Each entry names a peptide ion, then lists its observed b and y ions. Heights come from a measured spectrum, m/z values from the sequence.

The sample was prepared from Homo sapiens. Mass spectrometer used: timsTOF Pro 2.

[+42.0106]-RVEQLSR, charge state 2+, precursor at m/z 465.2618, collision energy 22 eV
262.151 (rel. 16) [y2]
298.187 (rel. 14) [b2]
375.235 (rel. 28) [y3]
427.230 (rel. 18) [b3]
503.294 (rel. 41) [y4]
555.289 (rel. 19) [b4]
632.336 (rel. 100) [y5]
668.373 (rel. 11) [b5]
755.405 (rel. 9) [b6]

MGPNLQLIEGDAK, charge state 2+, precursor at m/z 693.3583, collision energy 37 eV
390.198 (rel. 91) [y4]
513.249 (rel. 70) [b5]
519.241 (rel. 50) [y5]
632.325 (rel. 42) [y6]
641.308 (rel. 57) [b6]
745.409 (rel. 28) [y7]
873.468 (rel. 100) [y8]
986.552 (rel. 37) [y9]
1100.595 (rel. 48) [y10]
1254.669 (rel. 49) [y12]

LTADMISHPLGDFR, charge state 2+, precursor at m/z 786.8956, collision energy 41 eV
322.187 (rel. 65) [y2]
401.203 (rel. 57) [b4]
437.214 (rel. 52) [y3]
494.236 (rel. 65) [y4]
532.244 (rel. 38) [b5]
607.320 (rel. 26) [y5]
645.328 (rel. 25) [b6]
704.373 (rel. 100) [y6]
732.360 (rel. 29) [b7]
841.432 (rel. 4) [y7]
869.419 (rel. 46) [b8]
928.464 (rel. 62) [y8]
1041.548 (rel. 40) [y9]
1172.588 (rel. 35) [y10]
1251.604 (rel. 24) [b12]
1287.615 (rel. 37) [y11]
1358.652 (rel. 32) [y12]
1459.700 (rel. 19) [y13]

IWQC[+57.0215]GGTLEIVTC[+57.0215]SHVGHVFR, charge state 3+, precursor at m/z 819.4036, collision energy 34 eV
300.171 (rel. 35) [b2]
428.229 (rel. 67) [b3]
549.767 (rel. 26) [y9²⁺]
588.260 (rel. 34) [b4]
600.291 (rel. 29) [y10²⁺]
615.336 (rel. 32) [y5]
706.367 (rel. 50) [y12²⁺]
714.405 (rel. 46) [y6]
770.888 (rel. 41) [y13²⁺]
827.430 (rel. 52) [y14²⁺]
851.464 (rel. 41) [y7]
906.465 (rel. 46) [y16²⁺]
934.975 (rel. 62) [y17²⁺]
938.495 (rel. 29) [y8]
949.948 (rel. 62) [b17²⁺]
1014.991 (rel. 100) [y18²⁺]
1018.477 (rel. 34) [b18²⁺]
1079.020 (rel. 47) [y19²⁺]
1098.526 (rel. 25) [y9]
1158.561 (rel. 47) [b10]
1298.642 (rel. 34) [y11]

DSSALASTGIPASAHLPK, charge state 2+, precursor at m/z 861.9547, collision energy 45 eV
244.166 (rel. 76) [y2]
290.098 (rel. 92) [b3]
357.250 (rel. 97) [y3]
361.135 (rel. 88) [b4]
474.219 (rel. 88) [b5]
494.309 (rel. 47) [y4]
545.257 (rel. 57) [b6]
565.346 (rel. 68) [y5]
632.289 (rel. 86) [b7]
733.336 (rel. 57) [b8]
820.468 (rel. 100) [y8]
903.442 (rel. 35) [b10]
933.552 (rel. 52) [y9]
990.573 (rel. 43) [y10]
1091.621 (rel. 59) [y11]
1178.653 (rel. 59) [y12]
1249.690 (rel. 72) [y13]
1362.774 (rel. 26) [y14]
1433.811 (rel. 52) [y15]

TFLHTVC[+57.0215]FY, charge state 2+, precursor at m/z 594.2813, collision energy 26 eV
249.123 (rel. 49) [b2]
329.150 (rel. 47) [y2]
489.180 (rel. 29) [y3]
499.266 (rel. 35) [b4]
600.314 (rel. 29) [b5]
699.382 (rel. 15) [b6]
826.355 (rel. 25) [y6]
859.413 (rel. 74) [b7]
939.439 (rel. 43) [y7]
1006.482 (rel. 100) [b8]
1086.508 (rel. 30) [y8]

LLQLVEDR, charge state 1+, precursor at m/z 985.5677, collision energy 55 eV
355.234 (rel. 73) [b3]
468.318 (rel. 94) [b4]
518.257 (rel. 69) [y4]
567.386 (rel. 71) [b5]
759.400 (rel. 93) [y6]
811.456 (rel. 100) [b7]

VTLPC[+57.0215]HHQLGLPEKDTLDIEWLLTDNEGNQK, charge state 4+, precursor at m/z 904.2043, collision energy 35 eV
446.236 (rel. 28) [y4]
509.744 (rel. 66) [y9²⁺]
543.779 (rel. 9) [b9²⁺]
566.286 (rel. 100) [y10²⁺]
571.291 (rel. 62) [b5]
575.278 (rel. 34) [y5]
659.325 (rel. 44) [y11²⁺]
689.321 (rel. 17) [y6]
804.348 (rel. 18) [y7]
863.441 (rel. 38) [b15²⁺]
905.396 (rel. 67) [y8]
1002.481 (rel. 18) [y17²⁺]
1018.480 (rel. 59) [y9]
1028.020 (rel. 32) [b18²⁺]
1084.562 (rel. 51) [b19²⁺]
1131.564 (rel. 13) [y10]
1149.083 (rel. 43) [b20²⁺]
1242.123 (rel. 44) [b21²⁺]

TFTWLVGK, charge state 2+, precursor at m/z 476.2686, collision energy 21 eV
249.123 (rel. 31) [b2]
303.203 (rel. 24) [y3]
350.171 (rel. 33) [b3]
416.287 (rel. 18) [y4]
602.366 (rel. 21) [y5]
649.334 (rel. 18) [b5]
703.414 (rel. 100) [y6]
805.424 (rel. 19) [b7]
850.482 (rel. 14) [y7]

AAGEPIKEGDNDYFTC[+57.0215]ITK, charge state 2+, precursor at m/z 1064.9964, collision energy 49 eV
539.282 (rel. 68) [b6]
622.323 (rel. 27) [y5]
769.391 (rel. 36) [y6]
932.455 (rel. 82) [y7]
968.468 (rel. 100) [b10]
1333.573 (rel. 65) [y11]
1360.602 (rel. 19) [b13]

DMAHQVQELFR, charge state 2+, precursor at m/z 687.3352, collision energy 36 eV
322.187 (rel. 75) [y2]
435.271 (rel. 52) [y3]
455.171 (rel. 89) [b4]
564.314 (rel. 54) [y4]
583.229 (rel. 48) [b5]
682.298 (rel. 40) [b6]
692.373 (rel. 68) [y5]
791.441 (rel. 100) [y6]
810.356 (rel. 53) [b7]
919.500 (rel. 76) [y7]
939.399 (rel. 37) [b8]
1052.483 (rel. 24) [b9]
1056.558 (rel. 47) [y8]

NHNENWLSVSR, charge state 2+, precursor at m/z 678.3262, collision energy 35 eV
252.109 (rel. 43) [b2]
448.251 (rel. 55) [y4]
495.195 (rel. 100) [b4]
561.336 (rel. 29) [y5]
747.415 (rel. 35) [y6]
795.317 (rel. 47) [b6]
861.458 (rel. 83) [y7]
990.500 (rel. 55) [y8]
995.433 (rel. 44) [b8]
1104.543 (rel. 59) [y9]

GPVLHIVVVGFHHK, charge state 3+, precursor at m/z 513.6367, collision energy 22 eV
284.172 (rel. 33) [y2]
284.653 (rel. 52) [y4²⁺]
358.726 (rel. 42) [b7²⁺]
362.698 (rel. 46) [y6²⁺]
408.261 (rel. 58) [b8²⁺]
412.232 (rel. 41) [y7²⁺]
421.231 (rel. 25) [y3]
457.795 (rel. 39) [b9²⁺]
504.293 (rel. 28) [b5]
568.299 (rel. 25) [y4]
586.838 (rel. 41) [y10²⁺]
617.377 (rel. 66) [b6]
625.320 (rel. 83) [y5]
628.369 (rel. 48) [b12²⁺]
643.380 (rel. 93) [y11²⁺]
692.914 (rel. 100) [y12²⁺]
696.899 (rel. 56) [b13²⁺]
716.445 (rel. 29) [b7]
724.389 (rel. 75) [y6]
741.441 (rel. 40) [y13²⁺]
815.514 (rel. 39) [b8]
823.457 (rel. 75) [y7]
914.582 (rel. 26) [b9]
971.604 (rel. 38) [b10]
1035.610 (rel. 23) [y9]
1118.672 (rel. 17) [b11]